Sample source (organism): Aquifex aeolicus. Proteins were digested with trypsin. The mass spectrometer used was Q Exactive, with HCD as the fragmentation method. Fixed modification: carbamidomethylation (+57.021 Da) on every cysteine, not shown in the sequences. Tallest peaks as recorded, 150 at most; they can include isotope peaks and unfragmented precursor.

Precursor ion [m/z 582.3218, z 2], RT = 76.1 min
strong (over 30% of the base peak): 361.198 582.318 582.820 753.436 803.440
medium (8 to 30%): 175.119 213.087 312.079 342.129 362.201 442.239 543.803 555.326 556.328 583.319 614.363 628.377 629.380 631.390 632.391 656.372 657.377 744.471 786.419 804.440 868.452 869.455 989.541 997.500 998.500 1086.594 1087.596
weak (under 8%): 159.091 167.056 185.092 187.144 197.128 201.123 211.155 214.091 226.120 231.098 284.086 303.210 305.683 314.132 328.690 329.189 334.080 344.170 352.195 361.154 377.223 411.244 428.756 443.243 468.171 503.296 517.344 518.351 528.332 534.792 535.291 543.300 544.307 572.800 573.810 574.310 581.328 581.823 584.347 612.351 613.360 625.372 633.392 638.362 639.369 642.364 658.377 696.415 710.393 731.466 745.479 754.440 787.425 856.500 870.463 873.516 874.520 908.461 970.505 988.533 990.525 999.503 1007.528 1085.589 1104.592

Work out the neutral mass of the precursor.
The m/z less the proton mass (1.00728), all multiplied by 2, is 1162.629 Da.

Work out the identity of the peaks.
582.318 prec^2+; 361.198 y2; 803.440 b7; 582.820 prec^2+ 13C; 804.440 b7 13C; 362.201 y2 13C; 175.119 y1; 786.419 b7-NH3; 583.319 prec^2+ 13C2; 1007.528 y8; 573.810 prec-NH3^2+; 908.461 y7; 344.170 y2-NH3; 159.091 imm W; 574.310 prec-NH3^2+ 13C; 787.425 b7-NH3 13C

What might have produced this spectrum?
RVIVGYDWR (probable)
Looks chimeric with: RVGELTPDELNTLRK/3 at m/z 580.99, with 442.239 b4; 517.344 y4; 555.326 b5; 631.390 y5; 656.372 b6; 744.471 y6; 868.452 b8; 873.516 y7; 997.500 b9; 1085.589 y9